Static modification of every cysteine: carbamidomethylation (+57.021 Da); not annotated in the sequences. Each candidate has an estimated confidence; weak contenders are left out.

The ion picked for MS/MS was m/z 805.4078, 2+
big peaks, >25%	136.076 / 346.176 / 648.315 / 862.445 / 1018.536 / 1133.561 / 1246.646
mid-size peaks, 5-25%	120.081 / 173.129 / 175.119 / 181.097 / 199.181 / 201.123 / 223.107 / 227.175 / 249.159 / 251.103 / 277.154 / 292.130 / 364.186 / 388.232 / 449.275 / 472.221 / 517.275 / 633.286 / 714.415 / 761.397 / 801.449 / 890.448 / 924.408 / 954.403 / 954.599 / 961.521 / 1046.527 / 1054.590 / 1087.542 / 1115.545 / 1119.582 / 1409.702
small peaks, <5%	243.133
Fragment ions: 136.076 [imm(Y)], 173.129 [a2], 175.119 [y1], 201.123 [b2], 223.107 [int(SY-CO)], 249.159 [int(YL-CO)], 251.103 [int(SY)], 277.154 [int(YL)], 346.176 [b3-H2O], 364.186 [b3], 388.232 [y4], 517.275 [y5], 648.315 [y6], 761.397 [y7], 862.445 [y8], 961.521 [y9], 1018.536 [y10], 1115.545 [y11-H2O], 1133.561 [y11], 1246.646 [y12], 1409.702 [y13]
Likeliest peptide: LSYLS(fo)GVTIMEAAAR
Chance of being right: 90%
Precursor mass error: -10.6 ppm; Share of listed intensity explained: 75%; Stretches of unproven order: L1-S2

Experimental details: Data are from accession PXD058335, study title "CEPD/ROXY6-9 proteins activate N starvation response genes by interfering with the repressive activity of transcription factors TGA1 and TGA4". The sample under study is from Arabidopsis thaliana. Experimental condition: strain: Col-0; material: root; treatment: biotin 150 µM, 1 h; extract: streptavidin pull-down of biotinylated proteins. Digestion: trypsin. Which instrument? Q Exactive HF. Fragments with a clear isotope pattern were recalculated as singly charged ions.